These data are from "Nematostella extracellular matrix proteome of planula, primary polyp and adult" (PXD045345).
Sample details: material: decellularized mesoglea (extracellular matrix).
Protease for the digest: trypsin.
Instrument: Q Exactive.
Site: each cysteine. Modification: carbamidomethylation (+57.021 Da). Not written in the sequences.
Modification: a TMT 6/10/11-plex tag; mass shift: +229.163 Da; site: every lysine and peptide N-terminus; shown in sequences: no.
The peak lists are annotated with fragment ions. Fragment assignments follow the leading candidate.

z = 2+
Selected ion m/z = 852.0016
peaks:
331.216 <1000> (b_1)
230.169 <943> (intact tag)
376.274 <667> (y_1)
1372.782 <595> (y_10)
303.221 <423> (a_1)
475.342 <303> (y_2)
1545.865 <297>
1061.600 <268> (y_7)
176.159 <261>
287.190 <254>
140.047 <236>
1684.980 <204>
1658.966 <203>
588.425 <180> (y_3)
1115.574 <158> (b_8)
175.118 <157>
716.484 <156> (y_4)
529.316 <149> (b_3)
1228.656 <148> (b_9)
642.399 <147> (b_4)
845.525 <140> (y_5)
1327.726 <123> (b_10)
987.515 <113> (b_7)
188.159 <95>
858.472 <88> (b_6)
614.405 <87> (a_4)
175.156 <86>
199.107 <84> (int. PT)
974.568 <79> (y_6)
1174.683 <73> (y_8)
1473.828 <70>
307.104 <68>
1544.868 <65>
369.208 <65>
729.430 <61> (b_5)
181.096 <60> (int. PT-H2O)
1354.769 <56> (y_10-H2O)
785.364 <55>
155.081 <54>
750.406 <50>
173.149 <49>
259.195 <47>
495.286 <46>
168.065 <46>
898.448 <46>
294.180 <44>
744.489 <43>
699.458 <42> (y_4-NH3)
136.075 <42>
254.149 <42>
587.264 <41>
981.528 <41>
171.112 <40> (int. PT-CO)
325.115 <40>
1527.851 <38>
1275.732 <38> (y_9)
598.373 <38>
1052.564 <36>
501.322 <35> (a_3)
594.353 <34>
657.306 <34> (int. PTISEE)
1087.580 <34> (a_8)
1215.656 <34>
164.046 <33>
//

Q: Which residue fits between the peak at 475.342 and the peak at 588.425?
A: The distance between the peaks is 113.083, which fits the residue mass of leucine or isoleucine (L/I), 113.084.

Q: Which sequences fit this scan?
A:
1) TPTISEEQLVK (prob. 99%)

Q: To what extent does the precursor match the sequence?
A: Taking 852.0032 as the calculated m/z, the error equals -1.9 ppm.

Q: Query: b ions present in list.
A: b1, b3, b4, b5, b6, b7, b8, b9 and b10.

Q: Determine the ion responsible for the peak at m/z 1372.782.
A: At m/z 1372.782: y_10, corresponding to the last 10 residues (PTISEEQLVK), charge 1+.

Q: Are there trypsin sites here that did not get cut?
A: Zero missed sites.